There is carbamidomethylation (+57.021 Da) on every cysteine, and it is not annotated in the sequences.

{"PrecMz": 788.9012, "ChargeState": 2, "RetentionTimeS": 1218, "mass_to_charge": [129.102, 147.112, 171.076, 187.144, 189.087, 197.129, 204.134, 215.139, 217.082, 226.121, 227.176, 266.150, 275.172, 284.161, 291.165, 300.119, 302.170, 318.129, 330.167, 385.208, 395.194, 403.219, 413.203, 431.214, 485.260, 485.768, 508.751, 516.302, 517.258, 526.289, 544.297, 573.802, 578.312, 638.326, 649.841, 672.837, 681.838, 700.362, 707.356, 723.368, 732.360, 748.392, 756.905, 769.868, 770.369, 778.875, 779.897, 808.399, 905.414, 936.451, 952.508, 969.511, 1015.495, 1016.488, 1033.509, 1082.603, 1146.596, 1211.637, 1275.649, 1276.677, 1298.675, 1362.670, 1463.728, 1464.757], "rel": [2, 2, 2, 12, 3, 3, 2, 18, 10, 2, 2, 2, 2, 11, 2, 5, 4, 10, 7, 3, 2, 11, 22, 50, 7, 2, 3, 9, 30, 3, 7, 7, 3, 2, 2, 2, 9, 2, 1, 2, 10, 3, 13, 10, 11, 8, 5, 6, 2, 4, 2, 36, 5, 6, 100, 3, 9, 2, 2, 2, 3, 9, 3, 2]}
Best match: ITSEIPQTERM[Oxidation]QK - confident
Error: -3.0 ppm
Matched intensity: 90%
Order not fixed by the main ion series: R10-M11
Peaks accounted for: y8 = 1033.509, b4 = 431.214, y8-CH4SO = 969.511, y8(2+) = 517.258, b4-H2O = 413.203, b2 = 215.139, prec-CH4SO(2+) = 756.905, a2 = 187.144, a4 = 403.219, b3-H2O = 284.161, y12(2+) = 732.360, int. TSE = 318.129, int. SE = 217.082, y11(2+) = 681.838, y11 = 1362.670, a5 = 516.302, y9 = 1146.596, y9(2+) = 573.802, y8-CH4SO(2+) = 485.260, b5 = 544.297, int. SEI = 330.167, y6 = 808.399, y8-NH3 = 1016.488, prec-H2O(2+) = 779.897, int. TSE-H2O = 300.119, y8-H2O = 1015.495, y7 = 936.451, b3 = 302.170, b5-H2O = 526.289, b2-H2O = 197.129, y11-CH4SO = 1298.675, y12 = 1463.728, y8-NH3(2+) = 508.751, y9-CH4SO = 1082.603, int. TS = 189.087, y4 = 578.312, y1 = 147.112, y10 = 1275.649, y10(2+) = 638.326, y2 = 275.172, y1-H2O = 129.102, int. PQ = 226.121, y10-CH4SO = 1211.637, y11-CH4SO(2+) = 649.841, y11-H2O(2+) = 672.837, int. TS-H2O = 171.076, y12-CH4SO(2+) = 700.362, y12-H2O(2+) = 723.368, y5 = 707.356

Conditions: In terms of species, the sample is from Homo sapiens. The proteins underwent trypsin digestion. For these spectra the fragmentation method was HCD.